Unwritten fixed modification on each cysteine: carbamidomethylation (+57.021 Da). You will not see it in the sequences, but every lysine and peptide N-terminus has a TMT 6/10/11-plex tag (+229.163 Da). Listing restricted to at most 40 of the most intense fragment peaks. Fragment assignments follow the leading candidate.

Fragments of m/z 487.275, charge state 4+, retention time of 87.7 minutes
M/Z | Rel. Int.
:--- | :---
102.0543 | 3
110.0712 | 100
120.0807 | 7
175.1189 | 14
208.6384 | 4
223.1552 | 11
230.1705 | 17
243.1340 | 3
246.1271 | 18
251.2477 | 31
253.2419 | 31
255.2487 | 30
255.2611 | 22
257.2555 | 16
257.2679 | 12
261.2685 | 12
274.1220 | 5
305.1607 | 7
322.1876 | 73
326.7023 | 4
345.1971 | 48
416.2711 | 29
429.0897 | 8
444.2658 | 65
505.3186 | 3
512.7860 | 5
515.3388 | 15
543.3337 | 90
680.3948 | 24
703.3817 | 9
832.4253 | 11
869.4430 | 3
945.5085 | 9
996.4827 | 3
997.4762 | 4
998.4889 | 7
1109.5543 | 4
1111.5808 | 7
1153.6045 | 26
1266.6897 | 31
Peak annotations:
ion	m/z
Imm-H	110.0712
b3	543.3337
y2	322.1876
b2	444.2658
b1	345.1971
y8	1266.6897
a2	416.2711
y7	1153.6045
b4	680.3948
whole tag	230.1705
a3	515.3388
y1	175.1189
int. TEKD	703.3817
Imm-F	120.0807
y2-NH3	305.1607
y6++	512.7860
Imm-E	102.0543
int. IE	243.1340
Suggested sequence: DVVHIETEKDFR
Reliability: 99%
Modified residues: only the fixed ones
Theoretical neutral mass: 1945.0675 Da
Backbone bonds with an ion: 8 of 11
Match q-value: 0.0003
Protein match: Protein disulfide-isomerase A5 (A0A3Q2DAV5)
Organism: Cyprinodon variegatus
Neutral mass: 1945.071 Da
Order taken from the database: T7-D10

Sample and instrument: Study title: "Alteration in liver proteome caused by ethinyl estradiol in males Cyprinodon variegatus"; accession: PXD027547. Material from Cyprinodon variegatus was analysed. Recorded for this sample: run type: fraction series; material: liver; sex: male; TMT mix: 5 ethinyl estradiol 100 ng/L pools and 5 solvent control (DMSO) pools; time: 7 days exposure. Protein cleavage by trypsin. Note that the instrument was LTQ Orbitrap Elite.